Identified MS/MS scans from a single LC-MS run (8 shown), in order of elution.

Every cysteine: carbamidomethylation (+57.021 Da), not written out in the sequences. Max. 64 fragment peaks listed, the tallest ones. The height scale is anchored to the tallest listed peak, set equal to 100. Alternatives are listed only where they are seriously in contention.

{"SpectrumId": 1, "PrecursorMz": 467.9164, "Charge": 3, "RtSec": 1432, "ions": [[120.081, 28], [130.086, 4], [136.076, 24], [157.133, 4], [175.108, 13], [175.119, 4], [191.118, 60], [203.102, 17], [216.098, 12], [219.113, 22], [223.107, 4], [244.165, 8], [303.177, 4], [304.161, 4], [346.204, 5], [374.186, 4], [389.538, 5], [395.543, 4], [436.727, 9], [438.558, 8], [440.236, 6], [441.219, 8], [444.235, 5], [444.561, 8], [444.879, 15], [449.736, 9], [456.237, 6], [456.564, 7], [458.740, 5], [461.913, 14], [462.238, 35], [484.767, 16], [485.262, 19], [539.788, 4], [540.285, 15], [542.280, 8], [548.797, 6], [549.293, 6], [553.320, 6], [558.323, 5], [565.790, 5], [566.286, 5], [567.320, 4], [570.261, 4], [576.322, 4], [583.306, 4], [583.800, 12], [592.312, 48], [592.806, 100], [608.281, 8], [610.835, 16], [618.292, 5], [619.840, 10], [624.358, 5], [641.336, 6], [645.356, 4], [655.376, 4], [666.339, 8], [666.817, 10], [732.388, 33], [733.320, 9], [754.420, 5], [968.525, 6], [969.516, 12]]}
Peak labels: 175.119 (y1 +R), 303.177 (y2 +Q), 440.236 (y3 +H), 553.320 (y4 +L), 624.358 (y5 +A), 968.525 (y9), 484.767 (y9++), 548.797 (y10++ +Q), 592.312 (y11++ +S), 444.235 (y12+++ +F), 219.113 (b2 +AF), 539.788 (y10-H2O++), 540.285 (y10-NH3++), 583.306 (y11-H2O++), 583.800 (y11-NH3++), 191.118 (a2), 461.913 (parent-H2O+++), 462.238 (parent-NH3+++), 120.081 (Imm-F), 549.293 (y10++ 13C)
Peptide call: AFSQGSSLALHQR, 90%
Modifications: none
Elemental formula: C60H96N20O19
Precursor mass error: +8.1 ppm
Bonds covered: 9 of 12
Precursor neutral mass: 1400.727 Da
Order not fixed by the main ion series: G5-L8

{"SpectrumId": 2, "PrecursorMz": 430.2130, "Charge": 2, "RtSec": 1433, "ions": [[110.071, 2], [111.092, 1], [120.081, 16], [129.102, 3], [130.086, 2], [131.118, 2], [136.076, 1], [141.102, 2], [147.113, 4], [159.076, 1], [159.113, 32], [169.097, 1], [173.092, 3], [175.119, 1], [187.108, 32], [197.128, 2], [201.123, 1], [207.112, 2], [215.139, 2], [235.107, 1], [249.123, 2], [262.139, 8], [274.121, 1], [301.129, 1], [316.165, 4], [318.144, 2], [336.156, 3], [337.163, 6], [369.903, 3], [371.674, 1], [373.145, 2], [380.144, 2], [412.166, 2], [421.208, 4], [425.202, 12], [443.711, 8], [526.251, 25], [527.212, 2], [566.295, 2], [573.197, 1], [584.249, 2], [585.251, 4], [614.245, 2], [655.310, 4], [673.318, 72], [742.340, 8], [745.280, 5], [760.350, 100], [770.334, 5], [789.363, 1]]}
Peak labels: 147.113 (y1 +K), 262.139 (y2 +D), 425.202 (y3 +Y), 526.251 (y4 +T), 673.318 (y5 +F), 337.163 (y5++), 760.350 (y6 +S), 187.108 (b2 +VS), 129.102 (y1-H2O), 130.086 (y1-NH3), 655.310 (y5-H2O), 742.340 (y6-H2O), 371.674 (y6-H2O++), 169.097 (b2-H2O), 316.165 (b3-H2O), 159.113 (a2), 421.208 (parent-H2O++), 207.112 (internal SF-CO), 235.107 (internal SF), 249.123 (internal FT), 318.144 (internal SFT-H2O), 336.156 (internal SFT), 380.144 (internal TYD), 527.212 (internal FTYD), 120.081 (Imm-F), 136.076 (Imm-Y)
Peptide call: VSFTYDK, 99%
Modifications: none
Elemental formula: C40H58N8O13
Precursor mass error: -1.0 ppm
Bonds covered: 6 of 6
Precursor neutral mass: 858.411 Da
Order not fixed by the main ion series: none

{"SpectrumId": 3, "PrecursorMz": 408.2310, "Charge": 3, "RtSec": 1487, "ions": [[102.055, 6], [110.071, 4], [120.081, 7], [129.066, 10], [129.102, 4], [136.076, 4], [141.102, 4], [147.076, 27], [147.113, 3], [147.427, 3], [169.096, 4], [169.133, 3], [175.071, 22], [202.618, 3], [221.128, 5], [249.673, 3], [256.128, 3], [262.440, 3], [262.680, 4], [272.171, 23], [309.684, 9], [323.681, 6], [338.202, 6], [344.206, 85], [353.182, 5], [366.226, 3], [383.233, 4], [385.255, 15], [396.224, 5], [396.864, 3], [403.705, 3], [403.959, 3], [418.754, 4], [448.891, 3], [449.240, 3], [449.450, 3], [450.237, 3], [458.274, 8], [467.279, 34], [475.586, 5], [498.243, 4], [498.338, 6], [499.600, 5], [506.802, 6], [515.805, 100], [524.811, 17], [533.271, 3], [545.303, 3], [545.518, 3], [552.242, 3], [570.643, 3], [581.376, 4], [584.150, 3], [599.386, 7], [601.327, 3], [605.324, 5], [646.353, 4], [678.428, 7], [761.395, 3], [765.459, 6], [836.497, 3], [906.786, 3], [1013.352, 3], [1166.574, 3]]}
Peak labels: 272.171 (y2 +PR), 385.255 (y3 +I), 498.338 (y4 +I), 249.673 (y4++), 599.386 (y5 +T), 524.811 (y10++), 175.071 (b2 +SS), 581.376 (y5-H2O), 678.428 (y6-H2O), 765.459 (y7-H2O), 383.233 (y7-H2O++), 836.497 (y8-H2O), 418.754 (y8-H2O++), 467.279 (y9-H2O++), 515.805 (y10-H2O++), 147.076 (a2), 141.102 (internal PA-CO), 169.096 (internal PA), 256.128 (internal PAS), 353.182 (internal SPPA), 450.237 (internal PPASP)
Peptide call: SSPPASPTIIPR, 90%
Modifications: none
Elemental formula: C54H91N15O17
Precursor mass error: -0.5 ppm
Bonds covered: 5 of 11
Precursor neutral mass: 1221.671 Da
Order not fixed by the main ion series: P3-P7, P11-R12

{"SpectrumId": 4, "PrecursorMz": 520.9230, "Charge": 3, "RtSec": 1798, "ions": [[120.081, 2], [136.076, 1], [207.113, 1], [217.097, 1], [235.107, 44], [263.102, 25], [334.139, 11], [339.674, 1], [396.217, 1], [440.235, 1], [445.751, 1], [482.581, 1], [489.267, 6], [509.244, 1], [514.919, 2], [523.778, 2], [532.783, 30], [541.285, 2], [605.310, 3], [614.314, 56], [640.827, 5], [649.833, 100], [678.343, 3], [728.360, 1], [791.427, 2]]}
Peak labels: 440.235 (y3 +HQR), 541.285 (y4 +T), 678.343 (y5 +H), 339.674 (y5++), 791.427 (y6 +L), 396.217 (y6++), 445.751 (y7++ +V), 489.267 (y8++ +S), 532.783 (y9++ +S), 614.314 (y10++ +Y), 649.833 (y11++ +A), 482.581 (y12+++ +F), 263.102 (b2 +DF), 334.139 (b3 +A), 523.778 (y9-H2O++), 605.310 (y10-H2O++), 640.827 (y11-H2O++), 235.107 (a2), 514.919 (parent-H2O+++), 120.081 (Imm-F), 136.076 (Imm-Y)
Peptide call: DFAYSSVLHTHQR, 99%
Modifications: none
Elemental formula: C69H101N21O21
Precursor mass error: -0.6 ppm
Bonds covered: 10 of 12
Precursor neutral mass: 1559.747 Da
Order not fixed by the main ion series: H11-R13

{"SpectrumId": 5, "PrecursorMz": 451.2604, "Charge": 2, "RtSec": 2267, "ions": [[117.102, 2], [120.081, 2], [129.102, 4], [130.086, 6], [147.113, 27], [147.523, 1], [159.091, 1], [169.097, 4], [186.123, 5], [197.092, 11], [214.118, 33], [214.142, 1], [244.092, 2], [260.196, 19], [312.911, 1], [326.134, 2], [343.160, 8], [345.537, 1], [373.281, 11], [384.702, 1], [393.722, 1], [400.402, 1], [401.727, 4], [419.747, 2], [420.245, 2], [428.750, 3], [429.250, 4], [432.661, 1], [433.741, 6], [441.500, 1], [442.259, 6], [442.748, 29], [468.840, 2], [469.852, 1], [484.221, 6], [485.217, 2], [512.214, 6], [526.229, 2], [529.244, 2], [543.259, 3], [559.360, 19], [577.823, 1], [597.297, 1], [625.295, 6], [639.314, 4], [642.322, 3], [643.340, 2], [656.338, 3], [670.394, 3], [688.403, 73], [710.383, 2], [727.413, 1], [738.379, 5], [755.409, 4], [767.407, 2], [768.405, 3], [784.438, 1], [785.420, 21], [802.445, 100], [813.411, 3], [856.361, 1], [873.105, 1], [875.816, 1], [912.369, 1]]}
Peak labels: 147.113 (y1 +K), 260.196 (y2 +L), 373.281 (y3 +L), 559.360 (y4 +W), 688.403 (y5 +E), 802.445 (y6 +N), 401.727 (y6++), 214.118 (b2 +VN), 343.160 (b3 +E), 529.244 (b4 +W), 642.322 (b5 +L), 755.409 (b6 +L), 129.102 (y1-H2O), 130.086 (y1-NH3), 670.394 (y5-H2O), 784.438 (y6-H2O), 785.420 (y6-NH3), 197.092 (b2-NH3), 326.134 (b3-NH3), 512.214 (b4-NH3), 625.295 (b5-NH3), 738.379 (b6-NH3), 186.123 (a2), 727.413 (a6), 442.259 (parent-H2O++), 442.748 (parent-NH3++), 244.092 (internal NE), 543.259 (internal NEWL), 159.091 (Imm-W)
Peptide call: VNEWLLK, 99%
Modifications: none
Elemental formula: C43H68N10O11
Precursor mass error: -0.7 ppm
Bonds covered: 6 of 6
Precursor neutral mass: 900.506 Da
Order not fixed by the main ion series: none

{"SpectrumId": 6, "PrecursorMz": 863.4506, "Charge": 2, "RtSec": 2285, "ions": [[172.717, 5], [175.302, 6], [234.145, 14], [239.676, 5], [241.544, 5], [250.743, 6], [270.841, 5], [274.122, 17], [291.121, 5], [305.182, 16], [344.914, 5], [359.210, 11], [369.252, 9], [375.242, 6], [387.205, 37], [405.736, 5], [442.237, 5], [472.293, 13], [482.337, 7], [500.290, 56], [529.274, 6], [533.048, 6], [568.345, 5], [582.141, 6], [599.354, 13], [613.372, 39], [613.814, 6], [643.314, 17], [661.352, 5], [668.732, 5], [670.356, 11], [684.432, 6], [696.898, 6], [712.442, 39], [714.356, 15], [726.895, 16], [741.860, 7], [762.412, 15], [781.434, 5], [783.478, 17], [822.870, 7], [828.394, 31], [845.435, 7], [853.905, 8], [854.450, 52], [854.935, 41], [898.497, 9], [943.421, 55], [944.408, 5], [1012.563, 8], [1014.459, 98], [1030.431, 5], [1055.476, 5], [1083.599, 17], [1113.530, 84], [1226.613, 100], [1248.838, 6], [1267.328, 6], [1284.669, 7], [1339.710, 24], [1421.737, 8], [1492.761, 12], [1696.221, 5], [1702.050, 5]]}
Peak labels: 234.145 (y2 +SK), 305.182 (y3 +A), 442.237 (y4 +H), 529.274 (y5 +S), 643.314 (y7 +GG), 714.356 (y8 +A), 828.394 (y9 +N), 943.421 (y10 +D), 1014.459 (y11 +A), 1113.530 (y12 +V), 1226.613 (y13 +L), 613.814 (y13++), 1339.710 (y14 +I), 670.356 (y14++), 726.895 (y15++ +L), 762.412 (y16++ +A), 274.122 (b3 +MAA), 387.205 (b4 +L), 500.290 (b5 +I), 613.372 (b6 +L), 712.442 (b7 +V), 783.478 (b8 +A), 898.497 (b9 +D), 1012.563 (b10 +N), 1083.599 (b11 +A), 1284.669 (b14 +GGS), 1421.737 (b15 +H), 1492.761 (b16 +A), 661.352 (y14-H2O++), 359.210 (a4), 472.293 (a5), 854.450 (parent-H2O++), 854.935 (parent-NH3++), 369.252 (internal AALI)
Peptide call: MAALILVADNAGGSHASK, 99%
Modifications: none
Elemental formula: C73H124N22O24S
Precursor mass error: -0.8 ppm
Bonds covered: 14 of 17
Precursor neutral mass: 1724.887 Da
Order not fixed by the main ion series: M1-A2, S17-K18

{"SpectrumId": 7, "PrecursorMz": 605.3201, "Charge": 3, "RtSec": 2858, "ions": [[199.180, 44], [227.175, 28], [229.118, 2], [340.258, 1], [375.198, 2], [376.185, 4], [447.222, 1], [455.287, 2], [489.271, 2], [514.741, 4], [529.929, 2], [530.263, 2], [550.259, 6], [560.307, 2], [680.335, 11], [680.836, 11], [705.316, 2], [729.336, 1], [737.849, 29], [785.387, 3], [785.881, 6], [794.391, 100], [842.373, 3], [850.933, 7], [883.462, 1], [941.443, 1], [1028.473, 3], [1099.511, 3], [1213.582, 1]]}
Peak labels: 375.198 (y3 +NNK), 705.316 (y6 +NTD), 842.373 (y7 +H), 941.443 (y8 +V), 1028.473 (y9 +S), 514.741 (y9++), 1099.511 (y10 +A), 550.259 (y10++), 680.335 (y12++ +FL), 737.849 (y13++ +D), 794.391 (y14++ +I), 529.929 (y14+++), 850.933 (y15++ +I), 227.175 (b2 +LI), 340.258 (b3 +I), 455.287 (b4 +D), 729.336 (y13-NH3++), 785.387 (y14-H2O++), 785.881 (y14-NH3++), 199.180 (a2), 229.118 (internal ID), 376.185 (internal IDF), 447.222 (internal DFLA), 489.271 (internal IIDF), 530.263 (y14+++ 13C), 680.836 (y12++ 13C)
Peptide call: LIIDFLASVHNTDNNK, 99%
Modifications: none
Elemental formula: C80H128N22O26
Precursor mass error: +0.8 ppm
Bonds covered: 10 of 15
Precursor neutral mass: 1812.938 Da
Order not fixed by the main ion series: F5-L6, N11-D13, N14-K16

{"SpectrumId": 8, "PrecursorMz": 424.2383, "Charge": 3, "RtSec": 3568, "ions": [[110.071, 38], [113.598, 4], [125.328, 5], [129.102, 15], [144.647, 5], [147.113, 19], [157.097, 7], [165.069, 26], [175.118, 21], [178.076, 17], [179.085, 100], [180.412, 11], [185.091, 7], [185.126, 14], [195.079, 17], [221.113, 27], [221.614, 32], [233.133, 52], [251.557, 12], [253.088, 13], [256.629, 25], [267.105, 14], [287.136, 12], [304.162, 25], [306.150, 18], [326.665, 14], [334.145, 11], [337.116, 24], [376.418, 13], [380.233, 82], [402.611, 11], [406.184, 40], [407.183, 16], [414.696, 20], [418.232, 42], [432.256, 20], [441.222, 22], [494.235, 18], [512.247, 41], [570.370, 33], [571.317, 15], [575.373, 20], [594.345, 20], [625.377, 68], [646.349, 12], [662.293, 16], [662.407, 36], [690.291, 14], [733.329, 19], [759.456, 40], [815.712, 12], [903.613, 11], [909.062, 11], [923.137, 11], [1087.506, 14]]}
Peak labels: 147.113 (y1 +K), 575.373 (y5), 662.407 (y6 +S), 759.456 (y7 +P), 380.233 (y7++), 512.247 (b5), 256.629 (b5++), 129.102 (y1-H2O), 494.235 (b5-H2O), 418.232 (parent-H2O+++), 110.071 (Imm-H)
Peptide call: HSSISPSTLTLK, 90%
Modifications: none
Elemental formula: C55H95N15O19
Precursor mass error: +0.2 ppm
Bonds covered: 4 of 11
Precursor neutral mass: 1269.693 Da
Order not fixed by the main ion series: H1-S5, T8-L11

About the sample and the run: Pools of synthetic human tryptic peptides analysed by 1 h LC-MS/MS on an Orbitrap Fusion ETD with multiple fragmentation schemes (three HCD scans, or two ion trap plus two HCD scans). Sample details: run type: standard. Precursors were fragmented using HCD. These are synthetic peptides, not a digest.